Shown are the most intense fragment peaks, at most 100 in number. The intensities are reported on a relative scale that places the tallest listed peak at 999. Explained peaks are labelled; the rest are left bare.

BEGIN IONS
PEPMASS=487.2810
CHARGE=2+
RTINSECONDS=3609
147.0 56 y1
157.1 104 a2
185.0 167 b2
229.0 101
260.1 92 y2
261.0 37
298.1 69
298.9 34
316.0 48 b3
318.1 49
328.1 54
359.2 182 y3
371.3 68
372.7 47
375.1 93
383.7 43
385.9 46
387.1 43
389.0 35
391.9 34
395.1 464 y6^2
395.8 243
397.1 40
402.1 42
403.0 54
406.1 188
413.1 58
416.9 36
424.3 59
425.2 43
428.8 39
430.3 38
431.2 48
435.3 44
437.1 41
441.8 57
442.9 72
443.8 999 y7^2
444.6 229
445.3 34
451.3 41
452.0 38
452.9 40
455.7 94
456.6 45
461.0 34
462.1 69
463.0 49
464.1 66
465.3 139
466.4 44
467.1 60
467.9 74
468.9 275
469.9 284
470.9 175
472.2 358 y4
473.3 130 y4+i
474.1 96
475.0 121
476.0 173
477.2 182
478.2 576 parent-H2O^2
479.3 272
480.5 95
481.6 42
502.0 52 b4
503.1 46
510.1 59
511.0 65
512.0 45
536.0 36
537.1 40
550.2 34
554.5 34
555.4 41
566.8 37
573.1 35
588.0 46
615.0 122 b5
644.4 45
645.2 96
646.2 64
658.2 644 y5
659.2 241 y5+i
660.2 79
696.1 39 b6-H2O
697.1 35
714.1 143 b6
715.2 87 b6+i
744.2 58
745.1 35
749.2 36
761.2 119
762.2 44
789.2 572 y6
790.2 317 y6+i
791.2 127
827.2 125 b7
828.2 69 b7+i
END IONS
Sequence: SPMWLVIK
Probability correct: 99%
PTMs: none
Precursor mass error: +0.8 ppm
Intensity explained: 49%
Backbone bonds with an ion: 7 of 7

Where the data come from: Enzyme used for proteolysis: trypsin. Acquired with CID fragmentation. The fragment scans are low resolution (about ±0.5 m/z).